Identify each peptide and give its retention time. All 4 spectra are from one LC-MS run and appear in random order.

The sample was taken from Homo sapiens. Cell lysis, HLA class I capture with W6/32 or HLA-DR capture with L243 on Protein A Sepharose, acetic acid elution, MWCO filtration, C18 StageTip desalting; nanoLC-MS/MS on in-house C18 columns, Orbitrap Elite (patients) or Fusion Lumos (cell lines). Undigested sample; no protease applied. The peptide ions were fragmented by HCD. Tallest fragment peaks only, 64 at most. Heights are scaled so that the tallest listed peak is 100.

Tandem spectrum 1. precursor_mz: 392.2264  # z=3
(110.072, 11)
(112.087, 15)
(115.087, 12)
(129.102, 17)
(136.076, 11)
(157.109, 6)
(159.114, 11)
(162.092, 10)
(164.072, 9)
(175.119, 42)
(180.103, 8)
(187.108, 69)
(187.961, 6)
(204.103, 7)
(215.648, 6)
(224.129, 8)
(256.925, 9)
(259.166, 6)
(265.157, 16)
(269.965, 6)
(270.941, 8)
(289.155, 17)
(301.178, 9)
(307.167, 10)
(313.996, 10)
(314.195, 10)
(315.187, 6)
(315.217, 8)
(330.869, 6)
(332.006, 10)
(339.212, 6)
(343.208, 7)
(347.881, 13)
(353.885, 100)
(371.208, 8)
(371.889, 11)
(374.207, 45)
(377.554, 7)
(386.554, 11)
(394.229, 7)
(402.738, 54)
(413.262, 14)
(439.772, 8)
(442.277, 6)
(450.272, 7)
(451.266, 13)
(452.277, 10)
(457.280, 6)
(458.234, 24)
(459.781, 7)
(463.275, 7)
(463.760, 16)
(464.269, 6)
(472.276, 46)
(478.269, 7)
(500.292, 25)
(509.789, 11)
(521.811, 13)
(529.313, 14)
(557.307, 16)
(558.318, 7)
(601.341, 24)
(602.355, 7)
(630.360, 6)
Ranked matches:
  DVRSVTSVRR: 99%
Peak labels:
(110.072, 11) (none)
(112.087, 15) (Imm-R-NH3)
(115.087, 12) (none)
(129.102, 17) (none)
(136.076, 11) (none)
(157.109, 6) (y1-H2O+)
(159.114, 11) (none)
(162.092, 10) (none)
(164.072, 9) (none)
(175.119, 42) (y1+)
(180.103, 8) (none)
(187.108, 69) (a2+)
(187.961, 6) (none)
(204.103, 7) (none)
(215.648, 6) (y3++)
(224.129, 8) (none)
(256.925, 9) (none)
(259.166, 6) (y4++)
(265.157, 16) (none)
(269.965, 6) (none)
(270.941, 8) (none)
(289.155, 17) (none)
(301.178, 9) (y5-NH3++)
(307.167, 10) (none)
(313.996, 10) (none)
(314.195, 10) (y2-NH3+)
(315.187, 6) (none)
(315.217, 8) (none)
(330.869, 6) (none)
(332.006, 10) (none)
(339.212, 6) (none)
(343.208, 7) (a3+)
(347.881, 13) (none)
(353.885, 100) (y9+++)
(371.208, 8) (b3+)
(371.889, 11) (none)
(374.207, 45) (none)
(377.554, 7) (none)
(386.554, 11) (precursor-NH3+++)
(394.229, 7) (y7-NH3++)
(402.738, 54) (y7++)
(413.262, 14) (y3-NH3+)
(439.772, 8) (none)
(442.277, 6) (int VRSV)
(450.272, 7) (none)
(451.266, 13) (none)
(452.277, 10) (none)
(457.280, 6) (none)
(458.234, 24) (b4+)
(459.781, 7) (none)
(463.275, 7) (none)
(463.760, 16) (none)
(464.269, 6) (none)
(472.276, 46) (y8-NH3++)
(478.269, 7) (none)
(500.292, 25) (y4-NH3+)
(509.789, 11) (none)
(521.811, 13) (y9-NH3++)
(529.313, 14) (a5+)
(557.307, 16) (b5+)
(558.318, 7) (none)
(601.341, 24) (y5-NH3+)
(602.355, 7) (none)
(630.360, 6) (none)
Retention time: 37.3 min

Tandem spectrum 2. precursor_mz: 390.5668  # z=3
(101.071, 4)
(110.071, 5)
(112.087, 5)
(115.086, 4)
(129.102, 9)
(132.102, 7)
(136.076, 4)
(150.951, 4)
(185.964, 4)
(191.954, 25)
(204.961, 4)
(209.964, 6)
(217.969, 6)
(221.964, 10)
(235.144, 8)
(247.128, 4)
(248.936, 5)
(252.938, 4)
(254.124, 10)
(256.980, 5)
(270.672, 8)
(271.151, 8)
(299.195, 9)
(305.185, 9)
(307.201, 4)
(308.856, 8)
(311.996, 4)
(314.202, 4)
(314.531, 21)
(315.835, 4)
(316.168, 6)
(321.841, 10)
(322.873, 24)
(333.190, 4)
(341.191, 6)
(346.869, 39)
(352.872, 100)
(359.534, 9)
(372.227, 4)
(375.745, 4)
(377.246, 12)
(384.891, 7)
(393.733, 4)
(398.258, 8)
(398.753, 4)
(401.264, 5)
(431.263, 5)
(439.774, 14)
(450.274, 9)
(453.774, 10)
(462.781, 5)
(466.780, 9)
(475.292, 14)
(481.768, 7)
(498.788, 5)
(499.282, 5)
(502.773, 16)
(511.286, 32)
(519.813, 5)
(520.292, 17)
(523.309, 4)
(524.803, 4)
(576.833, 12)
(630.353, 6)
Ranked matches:
  NRIRVRQDL: 99%
Peak labels:
(101.071, 4) (Imm-Q)
(110.071, 5) (none)
(112.087, 5) (Imm-R-NH3)
(115.086, 4) (none)
(129.102, 9) (none)
(132.102, 7) (y1+)
(136.076, 4) (none)
(150.951, 4) (none)
(185.964, 4) (none)
(191.954, 25) (none)
(204.961, 4) (none)
(209.964, 6) (none)
(217.969, 6) (none)
(221.964, 10) (none)
(235.144, 8) (none)
(247.128, 4) (y2+)
(248.936, 5) (none)
(252.938, 4) (none)
(254.124, 10) (b2-NH3+)
(256.980, 5) (none)
(270.672, 8) (b4++)
(271.151, 8) (b2+)
(299.195, 9) (none)
(305.185, 9) (none)
(307.201, 4) (none)
(308.856, 8) (none)
(311.996, 4) (none)
(314.202, 4) (none)
(314.531, 21) (none)
(315.835, 4) (none)
(316.168, 6) (none)
(321.841, 10) (none)
(322.873, 24) (none)
(333.190, 4) (none)
(341.191, 6) (none)
(346.869, 39) (none)
(352.872, 100) (none)
(359.534, 9) (none)
(372.227, 4) (none)
(375.745, 4) (none)
(377.246, 12) (none)
(384.891, 7) (precursor-NH3+++)
(393.733, 4) (y6++)
(398.258, 8) (b6++)
(398.753, 4) (none)
(401.264, 5) (none)
(431.263, 5) (none)
(439.774, 14) (none)
(450.274, 9) (y7++)
(453.774, 10) (b7-NH3++)
(462.781, 5) (none)
(466.780, 9) (none)
(475.292, 14) (none)
(481.768, 7) (none)
(498.788, 5) (none)
(499.282, 5) (none)
(502.773, 16) (none)
(511.286, 32) (b8-NH3++)
(519.813, 5) (y8-NH3++)
(520.292, 17) (none)
(523.309, 4) (b4-NH3+)
(524.803, 4) (none)
(576.833, 12) (none)
(630.353, 6) (y5+)
Retention time: 46.7 min

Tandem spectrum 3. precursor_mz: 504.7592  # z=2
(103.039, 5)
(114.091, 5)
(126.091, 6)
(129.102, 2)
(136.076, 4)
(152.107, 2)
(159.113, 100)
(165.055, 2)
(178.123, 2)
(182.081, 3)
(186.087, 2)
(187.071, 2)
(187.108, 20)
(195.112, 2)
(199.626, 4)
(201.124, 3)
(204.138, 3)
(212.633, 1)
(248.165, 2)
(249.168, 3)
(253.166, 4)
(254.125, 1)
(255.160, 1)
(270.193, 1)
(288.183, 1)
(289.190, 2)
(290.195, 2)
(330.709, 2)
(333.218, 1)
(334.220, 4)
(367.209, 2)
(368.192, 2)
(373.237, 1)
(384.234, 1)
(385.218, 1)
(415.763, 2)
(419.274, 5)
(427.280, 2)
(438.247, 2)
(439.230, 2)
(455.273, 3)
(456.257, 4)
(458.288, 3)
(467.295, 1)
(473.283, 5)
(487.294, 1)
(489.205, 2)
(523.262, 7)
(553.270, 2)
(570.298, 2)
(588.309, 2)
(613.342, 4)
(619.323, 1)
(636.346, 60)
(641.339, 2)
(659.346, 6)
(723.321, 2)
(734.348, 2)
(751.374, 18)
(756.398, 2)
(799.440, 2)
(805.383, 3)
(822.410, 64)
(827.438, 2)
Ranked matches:
  SVADIRNAY: 99%
Peak labels:
(103.039, 5) (none)
(114.091, 5) (none)
(126.091, 6) (none)
(129.102, 2) (none)
(136.076, 4) (Imm-Y)
(152.107, 2) (none)
(159.113, 100) (a2+)
(165.055, 2) (none)
(178.123, 2) (none)
(182.081, 3) (y1+)
(186.087, 2) (int NA)
(187.071, 2) (int AD)
(187.108, 20) (b2+)
(195.112, 2) (none)
(199.626, 4) (none)
(201.124, 3) (none)
(204.138, 3) (none)
(212.633, 1) (none)
(248.165, 2) (none)
(249.168, 3) (none)
(253.166, 4) (none)
(254.125, 1) (none)
(255.160, 1) (none)
(270.193, 1) (int IR)
(288.183, 1) (none)
(289.190, 2) (none)
(290.195, 2) (none)
(330.709, 2) (none)
(333.218, 1) (none)
(334.220, 4) (none)
(367.209, 2) (none)
(368.192, 2) (none)
(373.237, 1) (none)
(384.234, 1) (int IRN)
(385.218, 1) (int DIR)
(415.763, 2) (none)
(419.274, 5) (none)
(427.280, 2) (none)
(438.247, 2) (none)
(439.230, 2) (none)
(455.273, 3) (int IRNA)
(456.257, 4) (int ADIR)
(458.288, 3) (none)
(467.295, 1) (none)
(473.283, 5) (none)
(487.294, 1) (none)
(489.205, 2) (none)
(523.262, 7) (y4+)
(553.270, 2) (none)
(570.298, 2) (none)
(588.309, 2) (none)
(613.342, 4) (none)
(619.323, 1) (y5-NH3+)
(636.346, 60) (y5+)
(641.339, 2) (none)
(659.346, 6) (none)
(723.321, 2) (none)
(734.348, 2) (y6-NH3+)
(751.374, 18) (y6+)
(756.398, 2) (b7+)
(799.440, 2) (a8+)
(805.383, 3) (y7-NH3+)
(822.410, 64) (y7+)
(827.438, 2) (b8+)
Retention time: 75.0 min

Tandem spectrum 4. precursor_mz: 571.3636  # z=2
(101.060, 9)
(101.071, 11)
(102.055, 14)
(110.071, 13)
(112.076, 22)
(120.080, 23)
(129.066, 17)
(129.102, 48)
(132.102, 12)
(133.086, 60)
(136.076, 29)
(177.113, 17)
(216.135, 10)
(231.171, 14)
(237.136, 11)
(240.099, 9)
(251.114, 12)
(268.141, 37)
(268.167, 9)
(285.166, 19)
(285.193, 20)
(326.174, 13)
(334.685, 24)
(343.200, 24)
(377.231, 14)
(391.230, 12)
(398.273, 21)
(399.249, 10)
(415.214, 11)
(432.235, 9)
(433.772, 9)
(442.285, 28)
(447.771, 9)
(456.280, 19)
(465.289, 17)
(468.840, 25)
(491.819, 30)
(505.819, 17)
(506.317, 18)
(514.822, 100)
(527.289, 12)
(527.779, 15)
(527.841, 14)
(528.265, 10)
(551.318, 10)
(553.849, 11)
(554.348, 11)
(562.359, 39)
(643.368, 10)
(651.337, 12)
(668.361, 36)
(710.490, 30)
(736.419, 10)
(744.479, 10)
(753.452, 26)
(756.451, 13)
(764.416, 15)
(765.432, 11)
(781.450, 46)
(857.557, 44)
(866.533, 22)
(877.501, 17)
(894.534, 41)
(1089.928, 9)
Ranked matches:
  QRFPRILVL: 98%
Peak labels:
(101.060, 9) (none)
(101.071, 11) (a1+)
(102.055, 14) (none)
(110.071, 13) (none)
(112.076, 22) (none)
(120.080, 23) (Imm-F)
(129.066, 17) (none)
(129.102, 48) (none)
(132.102, 12) (y1+)
(133.086, 60) (none)
(136.076, 29) (none)
(177.113, 17) (none)
(216.135, 10) (none)
(231.171, 14) (y2+)
(237.136, 11) (none)
(240.099, 9) (none)
(251.114, 12) (none)
(268.141, 37) (b2-NH3+)
(268.167, 9) (none)
(285.166, 19) (b2+)
(285.193, 20) (none)
(326.174, 13) (none)
(334.685, 24) (b5-NH3++)
(343.200, 24) (b5++)
(377.231, 14) (none)
(391.230, 12) (b6-NH3++)
(398.273, 21) (none)
(399.249, 10) (none)
(415.214, 11) (b3-NH3+)
(432.235, 9) (b3+)
(433.772, 9) (none)
(442.285, 28) (none)
(447.771, 9) (b7-NH3++)
(456.280, 19) (b7++)
(465.289, 17) (none)
(468.840, 25) (none)
(491.819, 30) (none)
(505.819, 17) (b8++)
(506.317, 18) (b8++ isotope)
(514.822, 100) (none)
(527.289, 12) (none)
(527.779, 15) (none)
(527.841, 14) (none)
(528.265, 10) (none)
(551.318, 10) (none)
(553.849, 11) (none)
(554.348, 11) (none)
(562.359, 39) (precursor-H2O++)
(643.368, 10) (none)
(651.337, 12) (none)
(668.361, 36) (b5-NH3+)
(710.490, 30) (y6+)
(736.419, 10) (none)
(744.479, 10) (none)
(753.452, 26) (none)
(756.451, 13) (none)
(764.416, 15) (none)
(765.432, 11) (none)
(781.450, 46) (b6-NH3+)
(857.557, 44) (y7+)
(866.533, 22) (none)
(877.501, 17) (none)
(894.534, 41) (b7-NH3+)
(1089.928, 9) (none)
Retention time: 137.4 min